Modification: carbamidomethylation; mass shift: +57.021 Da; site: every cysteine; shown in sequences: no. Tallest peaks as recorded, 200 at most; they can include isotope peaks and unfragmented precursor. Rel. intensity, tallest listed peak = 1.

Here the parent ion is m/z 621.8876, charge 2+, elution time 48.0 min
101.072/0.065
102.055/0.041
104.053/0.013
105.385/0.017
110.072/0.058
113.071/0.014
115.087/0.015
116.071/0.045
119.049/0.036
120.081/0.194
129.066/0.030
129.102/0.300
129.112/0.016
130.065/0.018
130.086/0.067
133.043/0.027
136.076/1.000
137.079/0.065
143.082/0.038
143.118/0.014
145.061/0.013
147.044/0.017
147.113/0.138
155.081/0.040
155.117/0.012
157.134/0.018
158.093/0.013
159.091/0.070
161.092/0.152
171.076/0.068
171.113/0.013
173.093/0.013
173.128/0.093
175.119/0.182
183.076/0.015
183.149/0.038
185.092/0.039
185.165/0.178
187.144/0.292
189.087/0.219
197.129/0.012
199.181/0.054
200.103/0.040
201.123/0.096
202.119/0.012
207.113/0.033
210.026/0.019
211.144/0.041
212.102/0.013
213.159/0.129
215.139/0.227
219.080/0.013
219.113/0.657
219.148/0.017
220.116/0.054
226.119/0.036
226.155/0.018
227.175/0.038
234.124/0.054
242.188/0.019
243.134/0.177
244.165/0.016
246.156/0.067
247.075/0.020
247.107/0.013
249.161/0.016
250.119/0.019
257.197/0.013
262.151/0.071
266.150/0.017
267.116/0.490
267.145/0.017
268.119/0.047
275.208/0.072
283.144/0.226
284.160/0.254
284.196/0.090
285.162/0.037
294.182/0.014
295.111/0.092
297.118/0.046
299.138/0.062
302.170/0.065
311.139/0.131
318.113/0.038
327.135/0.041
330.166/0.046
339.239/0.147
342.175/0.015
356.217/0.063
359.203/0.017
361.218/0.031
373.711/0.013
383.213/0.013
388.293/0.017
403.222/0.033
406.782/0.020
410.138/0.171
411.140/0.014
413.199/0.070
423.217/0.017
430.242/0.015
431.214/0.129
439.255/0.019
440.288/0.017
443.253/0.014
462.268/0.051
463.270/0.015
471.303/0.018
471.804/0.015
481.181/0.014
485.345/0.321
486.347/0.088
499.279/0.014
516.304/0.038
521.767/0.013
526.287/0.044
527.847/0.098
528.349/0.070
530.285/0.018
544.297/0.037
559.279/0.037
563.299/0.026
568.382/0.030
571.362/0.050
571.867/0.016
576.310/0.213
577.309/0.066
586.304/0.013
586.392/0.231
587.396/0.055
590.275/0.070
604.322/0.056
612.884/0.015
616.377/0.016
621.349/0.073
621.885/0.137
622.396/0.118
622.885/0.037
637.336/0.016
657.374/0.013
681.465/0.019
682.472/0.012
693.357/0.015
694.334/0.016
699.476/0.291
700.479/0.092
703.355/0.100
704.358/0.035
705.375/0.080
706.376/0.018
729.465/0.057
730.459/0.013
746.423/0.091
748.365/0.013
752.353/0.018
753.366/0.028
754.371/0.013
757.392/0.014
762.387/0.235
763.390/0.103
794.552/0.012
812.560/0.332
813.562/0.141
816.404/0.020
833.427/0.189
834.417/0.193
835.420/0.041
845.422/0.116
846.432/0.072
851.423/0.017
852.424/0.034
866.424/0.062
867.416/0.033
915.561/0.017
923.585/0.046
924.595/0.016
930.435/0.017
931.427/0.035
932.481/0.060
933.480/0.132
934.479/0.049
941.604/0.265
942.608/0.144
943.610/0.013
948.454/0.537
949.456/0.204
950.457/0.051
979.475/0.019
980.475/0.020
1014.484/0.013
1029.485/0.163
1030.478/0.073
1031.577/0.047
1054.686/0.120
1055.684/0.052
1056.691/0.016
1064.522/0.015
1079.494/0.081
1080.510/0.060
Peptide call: TSLELLTPLKK
Probability correct: 0.99
PTMs: none
Matched intensity: 32%
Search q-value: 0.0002
Source protein: Vitamin K-dependent protein S (PROS1, A0ABI7XN73)
Protein positions: 623-633
Organism: Felis catus
Measured neutral mass: 1241.761 Da
Peak identities:
y1 147.113
y2 275.208
y3 388.293
y4 485.345
y5 586.392
y6 699.476
y7 812.560
y7²⁺ 406.782
y8 941.604
y8²⁺ 471.303
y9 1054.686
y9²⁺ 527.847
y10²⁺ 571.362
b2 189.087
b3 302.170
b4 431.214
b5 544.297
y1-H2O 129.102
y1-NH3 130.086
y2-H2O 257.197
y5-H2O 568.382
y6-H2O 681.465
y7-H2O 794.552
y8-H2O 923.585
b2-H2O 171.076
b3-H2O 284.160
b4-H2O 413.199
b5-H2O 526.287
a2 161.092
a4 403.222
a5 516.304
p-H2O²⁺ 612.884
p²⁺ 621.885
internal SLE 330.166
internal PLK 339.239
internal LEL 356.217
internal TPLK 440.288
internal SLEL 443.253
immonium E 102.055
b3-H2O M+1 285.162
y8²⁺ M+1 471.804
y4 M+1 486.347
y9²⁺ M+1 528.349
y10²⁺ M+1 571.867
y5 M+1 587.396
y6-H2O M+1 682.472
y6 M+1 700.479
y7 M+1 813.562
y8-H2O M+1 924.595
y8 M+1 942.608
y8 M+2 943.610
y9 M+1 1055.684
y9 M+2 1056.691

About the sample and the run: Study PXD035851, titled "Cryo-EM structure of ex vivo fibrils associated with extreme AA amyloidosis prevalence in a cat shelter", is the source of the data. Sampled organism(s): Felis catus. AA amyloid fibrils were extracted post-mortem from the kidney of a domestic short hair cat that died of renal failure in a shelter with high AA amyloidosis prevalence. The fibril extract was analysed by cryo-EM for structure and by LC-MS/MS to identify the fibril protein (serum amyloid A). There is a single proteomics run and no comparison groups. The sample: strain: domestic short hair; material: kidney; health: AA amyloidosis with renal failure; setting: animal shelter. Protein cleavage by trypsin. Recorded with HCD fragmentation (instrument: Q Exactive).